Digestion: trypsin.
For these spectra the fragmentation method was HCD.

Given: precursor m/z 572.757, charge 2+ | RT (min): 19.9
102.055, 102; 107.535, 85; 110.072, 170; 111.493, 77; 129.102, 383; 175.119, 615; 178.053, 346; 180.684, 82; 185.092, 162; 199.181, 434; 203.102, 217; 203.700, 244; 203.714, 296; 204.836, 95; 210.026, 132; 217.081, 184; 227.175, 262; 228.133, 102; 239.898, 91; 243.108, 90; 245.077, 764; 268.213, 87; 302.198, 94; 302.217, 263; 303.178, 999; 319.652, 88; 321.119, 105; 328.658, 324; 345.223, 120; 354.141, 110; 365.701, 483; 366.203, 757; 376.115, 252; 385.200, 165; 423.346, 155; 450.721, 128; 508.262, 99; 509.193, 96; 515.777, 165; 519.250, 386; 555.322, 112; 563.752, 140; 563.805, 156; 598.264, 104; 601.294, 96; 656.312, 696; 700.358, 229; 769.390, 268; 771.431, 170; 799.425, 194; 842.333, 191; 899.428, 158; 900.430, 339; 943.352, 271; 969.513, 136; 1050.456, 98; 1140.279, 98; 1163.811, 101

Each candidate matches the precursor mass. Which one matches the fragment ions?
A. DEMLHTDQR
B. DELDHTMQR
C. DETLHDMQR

Best fit: A
b and y ions with a match: 12 for A, 6 for B and 6 for C.

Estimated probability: 99%
Fragment assignments:
  102.06 imm E
  110.07 imm H
  175.12 y1
  217.08 a2
  245.08 b2
  303.18 y2
  319.65 y5-H2O++
  328.66 y5++
  354.14 internal-HTD
  376.12 b3
  385.20 y6++
  450.72 y7++
  519.25 y4
  563.75 prec-H2O++
  656.31 y5
  769.39 y6
  842.33 b7
  900.43 y7